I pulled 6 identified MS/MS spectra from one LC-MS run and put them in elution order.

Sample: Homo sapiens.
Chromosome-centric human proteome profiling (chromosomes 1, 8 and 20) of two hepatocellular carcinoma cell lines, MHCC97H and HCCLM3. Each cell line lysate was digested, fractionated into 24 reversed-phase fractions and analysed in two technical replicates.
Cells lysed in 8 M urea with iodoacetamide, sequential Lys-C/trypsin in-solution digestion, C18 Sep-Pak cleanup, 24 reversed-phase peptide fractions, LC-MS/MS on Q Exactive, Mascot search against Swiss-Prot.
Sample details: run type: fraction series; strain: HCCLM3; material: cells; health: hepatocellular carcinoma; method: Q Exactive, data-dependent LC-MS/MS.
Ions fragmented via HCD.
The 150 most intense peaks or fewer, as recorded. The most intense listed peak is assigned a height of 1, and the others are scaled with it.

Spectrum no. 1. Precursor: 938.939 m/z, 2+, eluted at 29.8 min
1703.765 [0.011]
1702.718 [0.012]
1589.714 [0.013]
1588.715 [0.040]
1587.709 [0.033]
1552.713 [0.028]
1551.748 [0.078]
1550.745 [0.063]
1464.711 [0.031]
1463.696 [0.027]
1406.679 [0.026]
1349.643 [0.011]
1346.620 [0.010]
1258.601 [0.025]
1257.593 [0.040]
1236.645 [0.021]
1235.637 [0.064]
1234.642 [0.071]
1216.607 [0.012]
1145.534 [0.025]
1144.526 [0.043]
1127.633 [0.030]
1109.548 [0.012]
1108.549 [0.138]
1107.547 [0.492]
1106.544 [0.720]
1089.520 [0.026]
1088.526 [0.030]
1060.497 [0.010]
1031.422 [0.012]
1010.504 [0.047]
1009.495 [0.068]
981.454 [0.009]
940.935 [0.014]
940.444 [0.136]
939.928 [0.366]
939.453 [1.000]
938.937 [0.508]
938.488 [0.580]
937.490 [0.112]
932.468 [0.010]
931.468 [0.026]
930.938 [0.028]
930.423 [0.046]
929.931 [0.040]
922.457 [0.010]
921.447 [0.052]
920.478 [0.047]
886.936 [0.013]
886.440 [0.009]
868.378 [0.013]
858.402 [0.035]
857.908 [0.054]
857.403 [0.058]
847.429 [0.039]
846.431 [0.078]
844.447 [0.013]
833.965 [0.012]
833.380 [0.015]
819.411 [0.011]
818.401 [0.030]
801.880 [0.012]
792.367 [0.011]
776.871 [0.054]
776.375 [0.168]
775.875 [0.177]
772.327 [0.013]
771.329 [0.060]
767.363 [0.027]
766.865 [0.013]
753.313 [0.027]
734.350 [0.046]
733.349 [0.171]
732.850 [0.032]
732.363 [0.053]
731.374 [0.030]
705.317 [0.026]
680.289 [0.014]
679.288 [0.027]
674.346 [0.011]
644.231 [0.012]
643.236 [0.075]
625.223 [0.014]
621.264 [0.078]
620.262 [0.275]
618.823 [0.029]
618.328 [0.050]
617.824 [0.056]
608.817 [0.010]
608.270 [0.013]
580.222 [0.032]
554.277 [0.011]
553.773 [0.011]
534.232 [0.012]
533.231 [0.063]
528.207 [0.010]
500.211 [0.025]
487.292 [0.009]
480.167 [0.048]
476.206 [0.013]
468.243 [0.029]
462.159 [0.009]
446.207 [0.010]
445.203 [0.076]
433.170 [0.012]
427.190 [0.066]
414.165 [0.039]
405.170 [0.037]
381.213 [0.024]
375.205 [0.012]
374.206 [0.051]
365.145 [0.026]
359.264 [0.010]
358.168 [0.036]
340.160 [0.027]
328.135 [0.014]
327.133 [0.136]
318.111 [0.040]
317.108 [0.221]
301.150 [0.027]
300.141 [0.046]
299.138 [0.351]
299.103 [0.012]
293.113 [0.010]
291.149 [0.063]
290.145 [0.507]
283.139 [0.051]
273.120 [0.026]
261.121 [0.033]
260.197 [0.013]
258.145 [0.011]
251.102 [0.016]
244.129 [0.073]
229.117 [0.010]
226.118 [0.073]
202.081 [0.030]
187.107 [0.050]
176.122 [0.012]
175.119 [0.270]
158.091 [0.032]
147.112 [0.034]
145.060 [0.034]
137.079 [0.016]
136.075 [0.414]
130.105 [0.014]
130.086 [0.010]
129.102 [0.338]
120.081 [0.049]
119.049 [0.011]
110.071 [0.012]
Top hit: YYSGGDKPYLISGADDR
Probability: 99%
Modifications: none; Backbone bonds with an ion: 16 of 16
What each peak is:
y10 1106.544
parent(2+) 938.937
y2 290.145
y10+i 1107.547
immonium Y 136.075
a2 299.138
y6 620.262
y1 175.119
internal SGGD 317.108
y15(2+) 775.875
y7 733.349
y15(2+)+i 776.375
y10+2i 1108.549
b2 327.133
y6+i 621.264
y15+i 1551.748
y8 846.431
b6 643.236
internal DK 244.129
y11 1234.642
y9 1009.495
y11+i 1235.637
y2+i 291.149
y5 533.231
y15 1550.745
b7 771.329
y16(2+) 857.403
y11(2+) 617.824
y16(2+)+i 857.908
y15(2+)+2i 776.871
y14(2+) 732.363
internal PYL 374.206
y11(2+)+i 618.328
y9+i 1010.504
a2+i 300.141
y7+i 734.350
b10 1144.526
internal SGGD+i 318.111
parent-18(2+) 929.931
b11 1257.593
b15+i 1588.715
y8+i 847.429
b3 414.165
y3 405.170
y16(2+)+2i 858.402
internal SG 145.060
b15 1587.709
internal PY 261.121
y1-17 158.091
y14+i 1464.711
y10-18 1088.526
internal SGG 202.081
y14 1463.696
y15-17(2+) 767.363
internal GDK 301.150
b7-18 753.313
y2-17 273.120
internal YSGG 365.145
y10-18+i 1089.520
y13 1406.679
b11+i 1258.601
b10+i 1145.534
a5 500.211
y11+2i 1236.645
internal YS 251.102
immonium Y+i 137.079
b2+i 328.135
b6-18 625.223
y15-18(2+) 766.865
b7+i 772.327
b15+2i 1589.714
y4 476.206
b8 868.378
y10+3i 1109.548
y5+i 534.232
y1+i 176.122
y10(2+) 553.773
y10(2+)+i 554.277
internal ISG 258.145
b5 528.207
y11-18(2+) 608.817
internal PYLI 487.292

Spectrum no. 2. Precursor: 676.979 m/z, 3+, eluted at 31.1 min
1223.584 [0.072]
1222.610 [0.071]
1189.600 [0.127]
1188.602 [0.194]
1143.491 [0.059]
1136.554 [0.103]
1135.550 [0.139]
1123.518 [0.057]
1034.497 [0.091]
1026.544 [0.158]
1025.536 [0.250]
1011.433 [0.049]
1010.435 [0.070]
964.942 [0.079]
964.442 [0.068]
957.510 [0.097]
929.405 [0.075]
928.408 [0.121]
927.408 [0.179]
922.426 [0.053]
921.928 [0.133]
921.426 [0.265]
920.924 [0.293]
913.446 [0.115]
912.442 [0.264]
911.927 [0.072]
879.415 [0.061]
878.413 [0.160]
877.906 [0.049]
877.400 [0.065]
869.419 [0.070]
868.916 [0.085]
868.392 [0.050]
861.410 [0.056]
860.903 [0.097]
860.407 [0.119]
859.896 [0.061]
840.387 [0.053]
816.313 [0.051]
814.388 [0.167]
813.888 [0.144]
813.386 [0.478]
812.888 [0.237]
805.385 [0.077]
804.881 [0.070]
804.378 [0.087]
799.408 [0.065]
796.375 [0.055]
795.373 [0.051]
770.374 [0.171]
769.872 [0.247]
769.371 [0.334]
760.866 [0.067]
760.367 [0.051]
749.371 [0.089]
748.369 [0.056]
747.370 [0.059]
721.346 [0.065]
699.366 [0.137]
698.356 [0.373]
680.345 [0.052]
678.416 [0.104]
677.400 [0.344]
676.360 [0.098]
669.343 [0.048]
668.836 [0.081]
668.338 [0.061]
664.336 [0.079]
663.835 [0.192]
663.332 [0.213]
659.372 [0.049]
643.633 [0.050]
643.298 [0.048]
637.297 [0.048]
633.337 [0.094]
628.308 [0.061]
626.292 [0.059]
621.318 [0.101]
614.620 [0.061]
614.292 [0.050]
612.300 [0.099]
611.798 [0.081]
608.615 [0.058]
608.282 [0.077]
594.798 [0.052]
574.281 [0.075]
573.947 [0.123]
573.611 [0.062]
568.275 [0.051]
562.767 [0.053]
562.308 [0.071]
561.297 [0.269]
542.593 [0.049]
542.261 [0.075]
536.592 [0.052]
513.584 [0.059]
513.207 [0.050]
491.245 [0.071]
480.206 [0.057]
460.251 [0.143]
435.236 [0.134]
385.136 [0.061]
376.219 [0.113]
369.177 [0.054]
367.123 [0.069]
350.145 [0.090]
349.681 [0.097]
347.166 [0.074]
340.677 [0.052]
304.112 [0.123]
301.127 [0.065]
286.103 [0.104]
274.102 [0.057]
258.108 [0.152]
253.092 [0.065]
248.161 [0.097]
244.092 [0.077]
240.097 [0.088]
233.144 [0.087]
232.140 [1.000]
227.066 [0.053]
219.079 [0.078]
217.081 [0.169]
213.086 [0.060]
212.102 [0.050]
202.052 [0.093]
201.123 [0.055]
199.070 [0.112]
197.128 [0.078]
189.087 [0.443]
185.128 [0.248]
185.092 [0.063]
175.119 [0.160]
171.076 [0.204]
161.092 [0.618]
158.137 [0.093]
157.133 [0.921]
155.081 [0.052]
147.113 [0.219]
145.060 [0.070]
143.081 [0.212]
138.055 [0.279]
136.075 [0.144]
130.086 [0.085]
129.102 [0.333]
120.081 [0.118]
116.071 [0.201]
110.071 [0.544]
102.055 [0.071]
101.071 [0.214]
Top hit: TSSESPDHYLVDHTLDGR
Probability: 99%
Modifications: none; Backbone bonds with an ion: 15 of 17
What each peak is:
y2 232.140
a2 161.092
immonium H 110.071
y7 813.386
b2 189.087
y6 698.356
y13(2+) 769.371
y16(2+) 920.924
y5 561.297
y16(2+)+i 921.426
y9 1025.536
y13(2+)+i 769.872
y14(2+) 812.888
y11(2+) 663.332
b2-18 171.076
y10 1188.602
y11(2+)+i 663.835
y13(2+)+2i 770.374
internal SE 217.081
y7+i 814.388
y1 175.119
y9+i 1026.544
b3-18 258.108
immonium Y 136.075
y4 460.251
y6+i 699.366
y16(2+)+2i 921.928
y10+i 1189.600
internal SSE 304.112
internal SE-18 199.070
internal SSE-18 286.103
y6(2+) 349.681
internal PDH 350.145
y2+i 233.144
y14-17(2+) 804.378
y17(2+)+i 964.942
y11(2+)+2i 664.336
y14-17(2+)+2i 805.385
y3 347.166
y16-18(2+) 911.927
immonium E 102.055
y14-17(2+)+i 804.881
y17(2+) 964.442
y13-18(2+)+i 760.866
internal DH 253.092
y15(2+) 877.400
internal HY 301.127
internal SP 185.092
internal PD 213.086
internal PDHYL 626.292
y16(2+)+3i 922.426
y6-18(2+) 340.677
y10(2+) 594.798
y6-18 680.345
y13-18(2+) 760.367
y7-18 795.373
internal PDHY 513.207
y17(3+)+i 643.633
y15(2+)+i 877.906
y17(3+) 643.298

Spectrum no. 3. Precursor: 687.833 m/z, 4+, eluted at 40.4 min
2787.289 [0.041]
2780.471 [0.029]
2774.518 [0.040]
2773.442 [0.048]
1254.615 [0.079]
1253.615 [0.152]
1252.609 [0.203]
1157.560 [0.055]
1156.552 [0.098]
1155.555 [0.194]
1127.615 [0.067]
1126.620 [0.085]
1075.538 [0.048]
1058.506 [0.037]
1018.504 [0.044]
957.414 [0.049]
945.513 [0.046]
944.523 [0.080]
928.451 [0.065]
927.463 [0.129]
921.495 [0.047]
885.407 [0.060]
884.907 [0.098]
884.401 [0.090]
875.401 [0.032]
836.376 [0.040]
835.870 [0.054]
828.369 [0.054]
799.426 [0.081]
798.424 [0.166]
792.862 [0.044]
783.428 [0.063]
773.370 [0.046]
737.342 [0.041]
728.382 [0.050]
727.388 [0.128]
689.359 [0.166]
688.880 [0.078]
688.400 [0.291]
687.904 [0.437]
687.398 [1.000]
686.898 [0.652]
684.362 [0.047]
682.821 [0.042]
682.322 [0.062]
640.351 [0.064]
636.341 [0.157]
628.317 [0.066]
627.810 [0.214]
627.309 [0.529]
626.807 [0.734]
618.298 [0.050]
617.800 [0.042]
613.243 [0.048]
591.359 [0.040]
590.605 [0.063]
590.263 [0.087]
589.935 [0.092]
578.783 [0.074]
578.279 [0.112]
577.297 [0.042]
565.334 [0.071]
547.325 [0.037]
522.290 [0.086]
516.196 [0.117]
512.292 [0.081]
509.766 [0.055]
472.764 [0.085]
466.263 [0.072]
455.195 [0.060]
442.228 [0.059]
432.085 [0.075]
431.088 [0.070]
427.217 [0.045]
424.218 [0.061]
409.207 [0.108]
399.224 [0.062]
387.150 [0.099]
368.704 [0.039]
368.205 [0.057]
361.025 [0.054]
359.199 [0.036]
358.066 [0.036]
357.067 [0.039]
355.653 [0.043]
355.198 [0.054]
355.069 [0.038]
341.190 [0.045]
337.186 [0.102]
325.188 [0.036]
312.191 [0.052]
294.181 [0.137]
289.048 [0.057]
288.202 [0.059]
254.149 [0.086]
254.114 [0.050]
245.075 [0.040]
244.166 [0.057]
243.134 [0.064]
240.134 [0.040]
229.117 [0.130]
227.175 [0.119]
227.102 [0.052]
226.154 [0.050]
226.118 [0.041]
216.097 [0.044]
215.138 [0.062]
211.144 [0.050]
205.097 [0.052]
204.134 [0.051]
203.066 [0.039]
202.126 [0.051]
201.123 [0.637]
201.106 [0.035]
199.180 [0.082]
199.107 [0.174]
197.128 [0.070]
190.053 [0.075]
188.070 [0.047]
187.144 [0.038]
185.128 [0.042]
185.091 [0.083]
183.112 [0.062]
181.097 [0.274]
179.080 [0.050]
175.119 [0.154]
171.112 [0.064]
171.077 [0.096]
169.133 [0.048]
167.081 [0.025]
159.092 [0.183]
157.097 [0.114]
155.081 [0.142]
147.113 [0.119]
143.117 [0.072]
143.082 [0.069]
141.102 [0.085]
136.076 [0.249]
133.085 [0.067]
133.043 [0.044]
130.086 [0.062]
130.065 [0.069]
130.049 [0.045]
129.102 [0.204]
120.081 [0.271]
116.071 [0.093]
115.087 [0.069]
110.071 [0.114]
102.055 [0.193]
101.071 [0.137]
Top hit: DLPTIPGVTSPSSDEPPMEASQSHLR
Probability: 99%
Modifications: none; Backbone bonds with an ion: 14 of 25
What each peak is:
y11(2+) 626.807
a2 201.123
y11(2+)+i 627.309
y11(2+)+2i 627.810
y11 1252.609
y10 1155.555
immonium E 102.055
y7 798.424
y1 175.119
y11+i 1253.615
immonium Q 101.071
internal LPT-18 294.181
b2 229.117
y8 927.463
y6 727.388
internal PSSDE 516.196
immonium H 110.071
y10(2+) 578.279
b4-18 409.207
internal PSSD 387.150
y16(2+)+i 884.907
y10+i 1156.552
y16(3+) 589.935
y16(2+) 884.401
internal PGV 254.149
b5-18 522.290
y4 512.292
y7+i 799.426
y11+2i 1254.615
y10(2+)+i 578.783
internal PTIPG 466.263
internal PTIPGV 565.334
y11(2+)+3i 628.317
y5 640.351
y6(3+) 243.134
y12-18(2+) 682.322
a4 399.224
y16(2+)+2i 885.407
internal EPPM 455.195
y2 288.202
internal PGVTS 442.228
y10+2i 1157.560
internal PGVT 355.198
y15(2+) 835.870
internal LPT 312.191
a2+i 202.126
y11-17(2+) 618.298
internal PSSDEP 613.243
b4 427.217
y11-18(2+) 617.800
y12-18(2+)+i 682.821
y15(2+)+i 836.376
y9 1058.506
y16-18(2+) 875.401

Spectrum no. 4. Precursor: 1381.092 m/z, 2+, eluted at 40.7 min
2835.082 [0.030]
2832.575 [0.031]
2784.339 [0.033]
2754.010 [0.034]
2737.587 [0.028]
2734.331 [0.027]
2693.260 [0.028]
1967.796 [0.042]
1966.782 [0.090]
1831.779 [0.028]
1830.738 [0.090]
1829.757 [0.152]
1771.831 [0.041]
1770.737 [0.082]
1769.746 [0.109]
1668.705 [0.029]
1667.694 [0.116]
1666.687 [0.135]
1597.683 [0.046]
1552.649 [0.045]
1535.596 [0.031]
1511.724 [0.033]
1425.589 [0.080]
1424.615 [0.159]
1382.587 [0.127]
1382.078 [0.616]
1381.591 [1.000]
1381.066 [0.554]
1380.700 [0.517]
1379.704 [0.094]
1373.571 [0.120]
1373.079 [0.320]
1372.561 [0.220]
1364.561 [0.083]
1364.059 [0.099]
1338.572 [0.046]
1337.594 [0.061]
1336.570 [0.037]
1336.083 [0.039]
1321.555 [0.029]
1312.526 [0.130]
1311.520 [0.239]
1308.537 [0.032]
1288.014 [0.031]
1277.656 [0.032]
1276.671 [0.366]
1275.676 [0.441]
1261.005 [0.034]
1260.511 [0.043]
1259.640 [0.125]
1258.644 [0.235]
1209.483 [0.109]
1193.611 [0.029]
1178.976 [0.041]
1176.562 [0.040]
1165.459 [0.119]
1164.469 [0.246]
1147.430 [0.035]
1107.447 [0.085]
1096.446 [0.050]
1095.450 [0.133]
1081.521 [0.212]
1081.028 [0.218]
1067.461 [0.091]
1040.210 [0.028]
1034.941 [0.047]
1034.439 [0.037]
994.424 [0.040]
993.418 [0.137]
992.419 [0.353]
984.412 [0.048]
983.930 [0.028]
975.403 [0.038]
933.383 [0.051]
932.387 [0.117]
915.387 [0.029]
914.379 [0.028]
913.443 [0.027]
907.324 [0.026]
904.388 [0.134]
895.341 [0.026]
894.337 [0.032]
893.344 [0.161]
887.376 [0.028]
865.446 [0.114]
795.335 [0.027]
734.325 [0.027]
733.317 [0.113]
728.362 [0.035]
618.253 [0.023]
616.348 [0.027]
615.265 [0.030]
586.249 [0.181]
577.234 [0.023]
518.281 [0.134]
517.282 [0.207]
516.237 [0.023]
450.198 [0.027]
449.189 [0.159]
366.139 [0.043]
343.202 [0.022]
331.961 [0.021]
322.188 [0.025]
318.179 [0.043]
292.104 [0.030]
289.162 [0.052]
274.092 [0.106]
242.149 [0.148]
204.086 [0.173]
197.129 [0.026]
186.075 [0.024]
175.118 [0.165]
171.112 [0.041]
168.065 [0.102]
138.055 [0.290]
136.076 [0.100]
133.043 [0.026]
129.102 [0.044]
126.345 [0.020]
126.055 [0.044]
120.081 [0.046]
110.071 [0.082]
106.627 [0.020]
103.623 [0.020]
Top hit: GLAYC[Carbamidomethyl]ETHYNQLFGDVC[Carbamidomethyl]FHC[Carbamidomethyl]NR
Probability: 99%
Modifications: carbamidomethylation on C5, carbamidomethylation on C17 and carbamidomethylation on C20; Backbone bonds with an ion: 19 of 21
What each peak is:
y7 992.419
y9 1164.469
y10 1311.520
parent-17(2+) 1372.561
y4 586.249
y1 175.118
y6 893.344
y11 1424.615
y3 449.189
y14 1829.757
b3 242.149
y7+i 993.418
y13 1666.687
a8 904.388
b9 1095.450
y10+i 1312.526
b8 932.387
y13+i 1667.694
y5 733.317
b15 1769.746
b10 1209.483
immonium Y 136.076
a9 1067.461
y8 1107.447
immonium H 110.071
b15+i 1770.737
y2 289.162
b8+i 933.383
b9+i 1096.446
y16(2+)+i 1034.941
immonium F 120.081
b13 1597.683
y12 1552.649
y19(2+) 1260.511
internal LFG 318.179
y18(2+) 1178.976
b2 171.112
y7+2i 994.424
y7-17 975.403
y16(2+) 1034.439
y9-17 1147.430
y19(2+)+i 1261.005
y14(2+) 915.387
y13+2i 1668.705
b8-18 914.379
y15(2+) 983.930
y5+i 734.325
b7 795.335
immonium C(cam) 133.043

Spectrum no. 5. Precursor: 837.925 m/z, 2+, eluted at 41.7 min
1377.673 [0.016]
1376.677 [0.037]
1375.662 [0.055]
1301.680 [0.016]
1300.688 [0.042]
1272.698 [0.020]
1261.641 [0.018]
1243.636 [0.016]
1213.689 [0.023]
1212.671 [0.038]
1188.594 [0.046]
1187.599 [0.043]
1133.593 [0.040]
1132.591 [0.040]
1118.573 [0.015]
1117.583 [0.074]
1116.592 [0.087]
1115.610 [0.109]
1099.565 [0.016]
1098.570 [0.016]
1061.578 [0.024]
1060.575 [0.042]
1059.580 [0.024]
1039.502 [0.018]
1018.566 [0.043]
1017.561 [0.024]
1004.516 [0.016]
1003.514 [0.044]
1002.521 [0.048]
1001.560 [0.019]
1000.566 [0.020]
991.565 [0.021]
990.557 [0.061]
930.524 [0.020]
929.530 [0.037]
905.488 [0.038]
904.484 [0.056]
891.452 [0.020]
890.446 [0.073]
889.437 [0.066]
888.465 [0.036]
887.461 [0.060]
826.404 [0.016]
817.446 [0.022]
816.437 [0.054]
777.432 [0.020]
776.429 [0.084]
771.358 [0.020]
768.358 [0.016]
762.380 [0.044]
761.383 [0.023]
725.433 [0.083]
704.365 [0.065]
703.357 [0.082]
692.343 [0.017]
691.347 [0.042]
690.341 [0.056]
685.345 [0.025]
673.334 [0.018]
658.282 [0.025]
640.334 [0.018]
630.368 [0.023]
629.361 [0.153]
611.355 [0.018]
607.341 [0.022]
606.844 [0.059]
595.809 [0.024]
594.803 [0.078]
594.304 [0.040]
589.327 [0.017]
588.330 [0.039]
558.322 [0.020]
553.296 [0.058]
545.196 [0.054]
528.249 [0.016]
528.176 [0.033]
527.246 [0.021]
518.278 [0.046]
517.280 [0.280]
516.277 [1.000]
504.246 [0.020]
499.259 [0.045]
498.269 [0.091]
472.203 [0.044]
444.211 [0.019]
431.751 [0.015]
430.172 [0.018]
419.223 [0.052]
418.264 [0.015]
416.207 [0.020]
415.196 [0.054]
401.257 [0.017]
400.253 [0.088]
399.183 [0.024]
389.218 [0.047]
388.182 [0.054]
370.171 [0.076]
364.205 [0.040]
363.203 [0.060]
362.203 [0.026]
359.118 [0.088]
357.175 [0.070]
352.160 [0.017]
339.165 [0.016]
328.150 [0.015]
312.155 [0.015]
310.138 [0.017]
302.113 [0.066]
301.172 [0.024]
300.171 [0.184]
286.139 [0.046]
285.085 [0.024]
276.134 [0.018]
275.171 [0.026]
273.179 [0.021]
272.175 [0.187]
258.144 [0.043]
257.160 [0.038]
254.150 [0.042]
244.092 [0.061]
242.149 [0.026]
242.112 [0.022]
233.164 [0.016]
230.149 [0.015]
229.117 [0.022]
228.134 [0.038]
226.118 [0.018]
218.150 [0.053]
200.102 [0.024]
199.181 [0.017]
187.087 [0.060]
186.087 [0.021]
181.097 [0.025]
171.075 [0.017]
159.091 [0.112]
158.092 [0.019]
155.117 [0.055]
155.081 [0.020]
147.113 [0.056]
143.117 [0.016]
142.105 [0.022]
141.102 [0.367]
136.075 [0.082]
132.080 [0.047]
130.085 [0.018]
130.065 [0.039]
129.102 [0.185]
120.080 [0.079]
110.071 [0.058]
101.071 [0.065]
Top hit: IWDQDIQFLPGSQK
Probability: 99%
Modifications: none; Backbone bonds with an ion: 12 of 13
What each peak is:
y5 516.277
y5+i 517.280
a2 272.175
y1-18 129.102
b2 300.171
y6 629.361
immonium W 159.091
y5-18 498.269
internal DQD 359.118
y7 776.429
immonium F 120.080
internal PGSQ 370.171
internal QDI 357.175
immonium Q 101.071
y8-17 887.461
y8 904.484
y1 147.113
b3 415.196
internal WDQD 545.196
y4 419.223
internal IQF 389.218
internal DQDI 472.203
y2-17 258.144
y10+i 1133.593
y10 1132.591
y2-18 257.160
y8+i 905.488
y8-17+i 888.465
y2 275.171
y3 362.203
b5 658.282
b2+i 301.172
y9 1017.561
y6+i 630.368
internal PGS 242.112
a2+i 273.179
y7+i 777.432
b6 771.358
internal DIQF 504.246
y6-18 611.355
y1-17 130.085
internal WDQ 430.172
y11-17 1243.636

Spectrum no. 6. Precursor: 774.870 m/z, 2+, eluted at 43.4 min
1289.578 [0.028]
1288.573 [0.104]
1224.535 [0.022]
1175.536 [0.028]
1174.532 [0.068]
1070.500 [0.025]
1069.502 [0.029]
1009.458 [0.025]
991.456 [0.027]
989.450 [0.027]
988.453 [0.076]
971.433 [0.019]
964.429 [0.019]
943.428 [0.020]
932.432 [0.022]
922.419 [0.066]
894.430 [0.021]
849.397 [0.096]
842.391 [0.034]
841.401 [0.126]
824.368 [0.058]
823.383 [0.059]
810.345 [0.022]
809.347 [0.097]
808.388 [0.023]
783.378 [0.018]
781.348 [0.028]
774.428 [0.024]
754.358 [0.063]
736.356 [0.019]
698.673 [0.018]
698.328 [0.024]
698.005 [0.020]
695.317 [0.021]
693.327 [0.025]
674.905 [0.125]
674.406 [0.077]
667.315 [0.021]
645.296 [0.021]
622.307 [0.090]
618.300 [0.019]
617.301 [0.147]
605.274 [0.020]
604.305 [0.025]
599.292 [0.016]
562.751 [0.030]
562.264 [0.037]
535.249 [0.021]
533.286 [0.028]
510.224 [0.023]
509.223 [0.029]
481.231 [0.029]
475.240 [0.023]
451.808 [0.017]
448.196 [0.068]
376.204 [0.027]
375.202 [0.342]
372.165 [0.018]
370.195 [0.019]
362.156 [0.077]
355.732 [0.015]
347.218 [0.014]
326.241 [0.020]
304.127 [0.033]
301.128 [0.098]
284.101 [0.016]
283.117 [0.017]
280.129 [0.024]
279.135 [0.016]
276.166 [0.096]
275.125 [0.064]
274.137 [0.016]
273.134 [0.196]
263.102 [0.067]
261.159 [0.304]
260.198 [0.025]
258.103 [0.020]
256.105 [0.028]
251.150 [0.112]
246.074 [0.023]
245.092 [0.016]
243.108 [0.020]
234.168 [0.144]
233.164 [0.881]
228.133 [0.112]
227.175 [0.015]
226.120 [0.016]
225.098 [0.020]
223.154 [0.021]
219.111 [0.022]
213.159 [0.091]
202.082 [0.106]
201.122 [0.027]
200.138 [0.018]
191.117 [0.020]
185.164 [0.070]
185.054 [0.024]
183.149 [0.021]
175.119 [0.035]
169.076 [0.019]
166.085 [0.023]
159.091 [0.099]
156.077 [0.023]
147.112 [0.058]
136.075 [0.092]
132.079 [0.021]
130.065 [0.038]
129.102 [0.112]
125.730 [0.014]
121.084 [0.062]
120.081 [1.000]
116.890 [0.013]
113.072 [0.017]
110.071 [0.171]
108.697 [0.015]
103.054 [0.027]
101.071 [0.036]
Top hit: FINWFSHHLSNF
Probability: 99%
Modifications: none; Backbone bonds with an ion: 9 of 11
What each peak is:
immonium F 120.081
a2 233.164
b3 375.202
b2 261.159
internal NW-28 273.134
immonium H 110.071
y5 617.301
a2+i 234.168
y7 841.401
internal IN 228.133
internal HL 251.150
internal SN 202.082
y10 1288.573
immonium W 159.091
internal NW 301.128
internal SHH 362.156
y8 988.453
y9 1174.532
internal NWF 448.196
y2-17 263.102
internal HH 275.125
y6 754.358
immonium F+i 121.084
y7-18 823.383
y7-17 824.368
internal FSHH 509.223
b8 1069.502
y9+i 1175.536
y10+i 1289.578
b3+i 376.204
y8+i 989.450
internal LS 201.122
b8+i 1070.500
y2 280.129
internal SHHL 475.240
y1 166.085
b7 932.432
b8(2+) 535.249
internal HL-28 223.154
internal SH 225.098
y8-17 971.433
y6-18 736.356
y5+i 618.300
internal IN-28 200.138
internal FSH 372.165
y5-18 599.292
internal NW-28+i 274.137